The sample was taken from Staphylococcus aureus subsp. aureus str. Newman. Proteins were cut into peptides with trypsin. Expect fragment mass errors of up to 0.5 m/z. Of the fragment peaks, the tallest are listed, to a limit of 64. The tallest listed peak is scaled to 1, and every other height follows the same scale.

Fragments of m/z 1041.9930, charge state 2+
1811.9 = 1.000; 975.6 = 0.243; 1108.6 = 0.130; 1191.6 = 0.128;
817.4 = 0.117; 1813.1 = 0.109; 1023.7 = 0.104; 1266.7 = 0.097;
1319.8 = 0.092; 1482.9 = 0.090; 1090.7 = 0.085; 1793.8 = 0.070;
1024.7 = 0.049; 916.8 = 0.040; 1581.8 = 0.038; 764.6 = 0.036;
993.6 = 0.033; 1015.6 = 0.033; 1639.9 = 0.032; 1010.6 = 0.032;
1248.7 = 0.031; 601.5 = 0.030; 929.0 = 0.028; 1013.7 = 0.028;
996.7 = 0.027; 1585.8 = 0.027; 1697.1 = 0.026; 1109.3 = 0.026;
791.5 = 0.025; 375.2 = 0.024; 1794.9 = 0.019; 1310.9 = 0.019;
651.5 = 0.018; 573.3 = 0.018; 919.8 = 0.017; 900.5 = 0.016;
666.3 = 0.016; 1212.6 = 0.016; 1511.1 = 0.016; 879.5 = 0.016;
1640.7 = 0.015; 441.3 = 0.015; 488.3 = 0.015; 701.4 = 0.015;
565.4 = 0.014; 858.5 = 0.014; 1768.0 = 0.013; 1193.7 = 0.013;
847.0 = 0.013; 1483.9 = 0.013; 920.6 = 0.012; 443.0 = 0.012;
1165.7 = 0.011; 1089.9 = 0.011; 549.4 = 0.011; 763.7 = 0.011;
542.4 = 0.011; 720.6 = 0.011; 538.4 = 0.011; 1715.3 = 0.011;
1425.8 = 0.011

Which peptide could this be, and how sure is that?
LIC[Carbamidomethyl]DVYKTDGTPFEGDPR 99%

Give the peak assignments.
- 601.5: b5
- 764.6: b6
- 791.5: y14^2
- 817.4: y7
- 929.0: y16^2
- 975.6: b8-H2O or y9
- 993.6: b8
- 1090.7: y10
- 1108.6: b9
- 1191.6: y11
- 1248.7: b11-H2O
- 1266.7: b11
- 1319.8: y12
- 1482.9: y13
- 1483.9: y13 M+1
- 1581.8: y14
- 1639.9: b14
- 1640.7: b14 M+1
- 1793.8: b16-H2O
- 1811.9: b16
- 1813.1: b16 M+1

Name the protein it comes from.
Glutamine synthetase (glnA, P0A040), residues 94 to 111 (shared; other genes: 5).

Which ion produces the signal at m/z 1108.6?
m/z 1108.6: b9, the first 9 residues (LICDVYKTD), charge 1+.